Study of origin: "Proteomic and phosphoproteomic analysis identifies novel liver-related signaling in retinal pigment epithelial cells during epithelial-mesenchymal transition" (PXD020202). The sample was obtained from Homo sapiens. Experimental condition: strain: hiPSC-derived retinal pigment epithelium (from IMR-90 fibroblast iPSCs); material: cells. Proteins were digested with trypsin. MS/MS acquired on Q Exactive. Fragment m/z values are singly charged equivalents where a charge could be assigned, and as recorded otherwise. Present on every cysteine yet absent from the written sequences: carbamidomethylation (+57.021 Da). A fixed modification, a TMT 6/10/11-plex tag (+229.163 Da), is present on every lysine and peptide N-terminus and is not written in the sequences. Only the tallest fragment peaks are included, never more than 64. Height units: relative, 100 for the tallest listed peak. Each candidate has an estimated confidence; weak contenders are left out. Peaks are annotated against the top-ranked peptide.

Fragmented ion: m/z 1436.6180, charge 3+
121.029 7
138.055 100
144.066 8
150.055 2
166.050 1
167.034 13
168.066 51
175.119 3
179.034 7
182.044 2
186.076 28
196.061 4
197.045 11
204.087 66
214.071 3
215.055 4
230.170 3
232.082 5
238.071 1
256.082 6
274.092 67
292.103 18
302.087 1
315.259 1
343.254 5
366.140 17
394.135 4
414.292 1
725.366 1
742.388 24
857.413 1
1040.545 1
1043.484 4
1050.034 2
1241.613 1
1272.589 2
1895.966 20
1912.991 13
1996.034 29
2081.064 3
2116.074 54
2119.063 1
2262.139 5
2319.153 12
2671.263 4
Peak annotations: 175.12: y(1) +R | 742.39: y(5) | 857.41: y(6) +D | 1043.48: y(8) +GE | 1272.59: y(10) +TQ | 343.25: b(1) +L | 414.29: b(2) +A | 725.37: y(5)-NH3 | 315.26: a(1) | 138.06: oxonium HexNAc fragment | 144.07: oxonium HexNAc fragment | 168.07: oxonium HexNAc-2H2O | 186.08: oxonium HexNAc-H2O | 204.09: oxonium HexNAc | 366.14: oxonium HexHexNAc | 1912.99: Y0 | 2116.07: Y1 | 2319.15: Y2 | 230.17: tag ion
Best match: LANLTQGEDQYYLR with an N-glycan of about 2394 Da, composition not settled, taking the precursor as the M+1 isotope peak (confidence 90%)
Observed mass: 4306.832 Da